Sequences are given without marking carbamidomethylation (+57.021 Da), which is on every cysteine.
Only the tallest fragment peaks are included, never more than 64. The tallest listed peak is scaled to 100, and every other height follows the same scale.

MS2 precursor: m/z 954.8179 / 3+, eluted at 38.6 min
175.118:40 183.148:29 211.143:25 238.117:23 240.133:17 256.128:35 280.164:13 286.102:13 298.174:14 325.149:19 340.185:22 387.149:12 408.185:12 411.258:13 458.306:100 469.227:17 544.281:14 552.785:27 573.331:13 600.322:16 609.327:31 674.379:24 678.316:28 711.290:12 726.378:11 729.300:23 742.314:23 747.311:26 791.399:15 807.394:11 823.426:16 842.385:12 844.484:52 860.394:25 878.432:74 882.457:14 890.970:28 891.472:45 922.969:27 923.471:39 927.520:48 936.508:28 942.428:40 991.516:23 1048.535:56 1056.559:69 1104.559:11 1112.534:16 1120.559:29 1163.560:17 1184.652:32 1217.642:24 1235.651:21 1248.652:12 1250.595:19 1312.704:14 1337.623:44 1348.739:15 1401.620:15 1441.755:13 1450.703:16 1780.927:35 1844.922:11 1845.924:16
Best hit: IPSLITSHSPTTIISSDGISIYQM[+15.9949]ER
Assignment confidence: 0.90
PTMs: oxidation on M24 | Precursor error: -5.7 ppm | Bonds covered: 11 of 25 | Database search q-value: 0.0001 | Source protein: AAA ATPase (Fjoh_4877, A5FA88) | Residues the ladder does not order: I1-P2, I5-S9, P10-T12, S15-D17, G18-I19, S20-I21, Y22-E25
Marked peaks: y1 = 175.118, a2 = 183.148, b2 = 211.143, b3-H2O = 280.164, b3 = 298.174, b4 = 411.258, b12-H2O 2+ = 609.327, y5-CH4SO = 678.316, y5 = 742.314, y6-CH4SO = 791.399, y7-CH4SO = 878.432, b9 = 936.508, y7 = 942.428, y8-CH4SO = 991.516, y9-CH4SO = 1048.535, y9 = 1112.534, y10-CH4SO = 1163.560, b12-H2O = 1217.642, b12 = 1235.651, y11-CH4SO = 1250.595, y12-CH4SO = 1337.623, b13 = 1348.739, y12 = 1401.620, y13-CH4SO = 1450.703

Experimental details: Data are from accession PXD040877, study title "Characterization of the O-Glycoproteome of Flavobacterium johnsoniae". Sample from Flavobacterium johnsoniae UW101. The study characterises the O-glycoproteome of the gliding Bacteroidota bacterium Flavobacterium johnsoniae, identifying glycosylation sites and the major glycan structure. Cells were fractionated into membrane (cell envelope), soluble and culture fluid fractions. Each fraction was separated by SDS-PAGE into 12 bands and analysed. Experimental condition: strain: UW101; material: soluble fraction; extract: SDS-PAGE gel bands, trypsin digest. The digestion used trypsin. Acquisition was done on Orbitrap Fusion Lumos.